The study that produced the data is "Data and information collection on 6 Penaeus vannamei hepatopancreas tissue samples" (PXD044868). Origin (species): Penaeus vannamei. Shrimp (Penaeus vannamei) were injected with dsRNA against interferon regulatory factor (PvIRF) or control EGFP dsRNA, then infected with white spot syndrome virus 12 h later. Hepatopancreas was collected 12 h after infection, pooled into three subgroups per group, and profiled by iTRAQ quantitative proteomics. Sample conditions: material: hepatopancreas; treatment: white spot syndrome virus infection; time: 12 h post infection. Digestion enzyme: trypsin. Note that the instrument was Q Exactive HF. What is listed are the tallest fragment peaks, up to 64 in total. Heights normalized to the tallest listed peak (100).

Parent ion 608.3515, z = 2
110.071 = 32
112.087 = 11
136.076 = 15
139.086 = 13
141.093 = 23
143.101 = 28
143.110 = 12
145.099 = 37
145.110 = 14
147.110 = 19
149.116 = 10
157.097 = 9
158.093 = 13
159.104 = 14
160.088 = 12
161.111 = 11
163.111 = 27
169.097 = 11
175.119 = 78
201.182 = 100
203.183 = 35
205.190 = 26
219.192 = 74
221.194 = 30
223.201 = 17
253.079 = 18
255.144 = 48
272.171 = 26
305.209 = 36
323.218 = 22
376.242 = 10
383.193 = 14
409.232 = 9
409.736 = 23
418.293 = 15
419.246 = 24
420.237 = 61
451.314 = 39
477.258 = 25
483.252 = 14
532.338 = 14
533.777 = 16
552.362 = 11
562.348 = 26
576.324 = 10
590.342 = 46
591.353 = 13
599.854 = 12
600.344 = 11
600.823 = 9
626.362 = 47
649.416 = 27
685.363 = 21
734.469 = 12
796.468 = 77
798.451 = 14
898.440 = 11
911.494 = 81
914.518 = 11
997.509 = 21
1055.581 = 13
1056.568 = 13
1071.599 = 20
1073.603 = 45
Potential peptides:
  (itraq8)-DGLPVSAPR (98%)
PTMs: an iTRAQ 8-plex tag on the N-terminus
Theoretical neutral mass: 1214.6926 Da
Cleavages seen: 5 of 8
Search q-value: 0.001
Protein match: Putative nucleolar transcription factor 1 (C7M84_005157, A0A423TII9)
Precursor neutral mass: 1214.688 Da
Stretches of unproven order: P4-A7
Marked peaks:
110.071 = 32 = ?
112.087 = 11 = Imm-R-17
136.076 = 15 = ?
139.086 = 13 = ?
141.093 = 23 = ?
143.101 = 28 = ?
143.110 = 12 = ?
145.099 = 37 = ?
145.110 = 14 = ?
147.110 = 19 = ?
149.116 = 10 = ?
157.097 = 9 = ?
158.093 = 13 = y1-17
159.104 = 14 = ?
160.088 = 12 = ?
161.111 = 11 = ?
163.111 = 27 = ?
169.097 = 11 = ?
175.119 = 78 = y1
201.182 = 100 = ?
203.183 = 35 = ?
205.190 = 26 = ?
219.192 = 74 = ?
221.194 = 30 = ?
223.201 = 17 = ?
253.079 = 18 = ?
255.144 = 48 = y2-17
272.171 = 26 = y2
305.209 = 36 = ?
323.218 = 22 = ?
376.242 = 10 = ?
383.193 = 14 = ?
409.232 = 9 = ?
409.736 = 23 = ?
418.293 = 15 = ?
419.246 = 24 = ?
420.237 = 61 = b1
451.314 = 39 = ?
477.258 = 25 = b2
483.252 = 14 = ?
532.338 = 14 = ?
533.777 = 16 = ?
552.362 = 11 = ?
562.348 = 26 = a3
576.324 = 10 = ?
590.342 = 46 = b3
591.353 = 13 = ?
599.854 = 12 = ?
600.344 = 11 = ?
600.823 = 9 = ?
626.362 = 47 = y6
649.416 = 27 = ?
685.363 = 21 = ?
734.469 = 12 = ?
796.468 = 77 = y8
798.451 = 14 = ?
898.440 = 11 = ?
911.494 = 81 = ?
914.518 = 11 = ?
997.509 = 21 = ?
1055.581 = 13 = ?
1056.568 = 13 = ?
1071.599 = 20 = ?
1073.603 = 45 = ?